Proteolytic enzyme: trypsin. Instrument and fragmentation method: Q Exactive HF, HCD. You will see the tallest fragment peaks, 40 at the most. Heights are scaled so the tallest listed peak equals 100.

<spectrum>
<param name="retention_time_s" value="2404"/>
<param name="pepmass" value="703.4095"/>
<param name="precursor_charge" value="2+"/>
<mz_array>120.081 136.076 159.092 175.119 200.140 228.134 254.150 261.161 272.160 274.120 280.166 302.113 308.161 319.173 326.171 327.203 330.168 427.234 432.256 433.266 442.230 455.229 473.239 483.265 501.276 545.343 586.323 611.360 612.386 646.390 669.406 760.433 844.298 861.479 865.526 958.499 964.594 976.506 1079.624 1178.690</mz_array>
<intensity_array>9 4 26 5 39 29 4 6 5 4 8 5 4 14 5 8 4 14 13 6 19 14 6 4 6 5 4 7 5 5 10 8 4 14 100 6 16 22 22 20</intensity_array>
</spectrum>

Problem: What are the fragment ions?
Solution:
m/z 175.119: y1 +R
m/z 612.386: y6
m/z 669.406: y7 +G
m/z 865.526: y9 +PV
m/z 433.266: y9^2
m/z 964.594: y10 +V
m/z 1079.624: y11 +D
m/z 1178.690: y12 +V
m/z 646.390: y13^2 +I
m/z 228.134: b2 +NI
m/z 327.203: b3 +V
m/z 442.230: b4 +D
m/z 200.140: a2
m/z 254.150: int(PVG)

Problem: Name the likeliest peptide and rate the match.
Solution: NIVDVPVGPGLLGR [99%]

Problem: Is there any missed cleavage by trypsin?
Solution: None.